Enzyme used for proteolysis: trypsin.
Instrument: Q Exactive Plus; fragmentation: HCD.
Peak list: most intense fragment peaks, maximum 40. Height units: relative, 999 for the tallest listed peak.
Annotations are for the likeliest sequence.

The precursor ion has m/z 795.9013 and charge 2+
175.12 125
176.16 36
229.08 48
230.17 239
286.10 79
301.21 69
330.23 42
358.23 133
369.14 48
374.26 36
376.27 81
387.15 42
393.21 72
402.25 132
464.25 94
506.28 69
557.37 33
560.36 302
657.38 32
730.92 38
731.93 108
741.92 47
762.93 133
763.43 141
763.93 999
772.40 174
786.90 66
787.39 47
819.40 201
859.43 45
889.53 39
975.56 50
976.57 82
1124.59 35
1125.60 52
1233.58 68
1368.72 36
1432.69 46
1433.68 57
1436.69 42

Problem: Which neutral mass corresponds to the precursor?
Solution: It comes to 1589.788 Da, via (m/z − 1.00728) × 2.

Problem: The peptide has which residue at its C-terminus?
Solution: It is arginine (R).

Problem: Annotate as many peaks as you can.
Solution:
y1+: 175.12
y4+: 506.28
y7+: 819.40
y11+: 1233.58
b1+: 358.23
b4+: 657.38
b5+: 772.40
b6+: 859.43
a1+: 330.23
parent-H2O++: 786.90
parent-NH3++: 787.39
cleaved tag: 230.17

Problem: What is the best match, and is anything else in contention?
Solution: (tmt)-QGIEDSPESMLR (confident, 99%)

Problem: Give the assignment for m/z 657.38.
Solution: Identity of m/z 657.38: b4+ - the first 4 residues (QGIE), charge 1+.